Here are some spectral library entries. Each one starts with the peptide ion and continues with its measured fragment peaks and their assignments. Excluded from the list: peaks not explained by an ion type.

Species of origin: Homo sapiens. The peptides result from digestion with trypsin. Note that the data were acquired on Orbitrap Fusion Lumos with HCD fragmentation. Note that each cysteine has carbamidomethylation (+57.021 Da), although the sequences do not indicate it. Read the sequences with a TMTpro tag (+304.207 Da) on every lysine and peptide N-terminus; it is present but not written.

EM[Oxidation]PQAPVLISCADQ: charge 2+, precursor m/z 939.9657
147.076 = 42 y1;
262.103 = 26 y2;
310.212 = 28 internal PVL;
319.107 = 13 internal SCA;
333.140 = 11 y3;
347.102 = 15 internal CAD;
406.263 = 10 a1;
434.134 = 23 internal SCAD;
434.257 = 19 b1;
517.294 = 10 b2-CH4SO;
580.202 = 12 y5;
581.293 = 51 b2;
742.406 = 23 b4-CH4SO;
806.404 = 32 b4;
813.443 = 27 b5-CH4SO;
849.445 = 12 a5;
877.441 = 100 b5;
1009.564 = 15 b7-CH4SO;
1073.562 = 25 b7;
1122.649 = 12 b8-CH4SO;
1123.650 = 17 b8-CH4SO iso1;
1186.646 = 26 b8;
1187.647 = 30 b8 iso1
Certainty: near certain, 99%

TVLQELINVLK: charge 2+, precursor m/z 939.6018
305.214 = 27 cleaved tag;
406.262 = 52 b1;
451.320 = 100 y1;
487.321 = 9 b2-H2O;
505.331 = 53 b2;
564.404 = 87 y2;
618.415 = 65 b3;
663.471 = 25 y3;
746.474 = 40 b4;
777.514 = 63 y4;
875.515 = 64 b5;
890.599 = 28 y5;
891.600 = 29 y5 iso1;
988.599 = 56 b6;
989.602 = 63 b6 iso1;
1003.675 = 12 y6;
1101.682 = 38 b7;
1132.726 = 12 y7;
1133.734 = 17 y7 iso1;
1215.725 = 23 b8;
1314.797 = 31 b9;
1373.862 = 11 y9
Certainty: near certain, 99%

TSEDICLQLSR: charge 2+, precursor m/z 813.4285
175.119 = 18 y1;
245.124 = 8 y2-NH3;
262.151 = 10 y2;
305.215 = 10 cleaved tag;
358.208 = 7 y3-NH3;
375.235 = 7 y3;
378.268 = 5 a1;
402.181 = 6 internal CLQ;
406.263 = 20 b1;
503.294 = 5 y4;
616.378 = 9 y5;
622.337 = 6 b3;
737.364 = 47 b4;
776.408 = 13 y6;
804.423 = 29 precursor-H2O(2+);
850.448 = 27 b5;
889.492 = 100 y7;
986.507 = 4 y8-H2O;
1004.519 = 19 y8;
1010.478 = 28 b6;
1123.562 = 20 b7;
1133.561 = 6 y9;
1220.593 = 30 y10;
1251.619 = 14 b8;
1364.702 = 6 b9
Certainty: near certain, 99%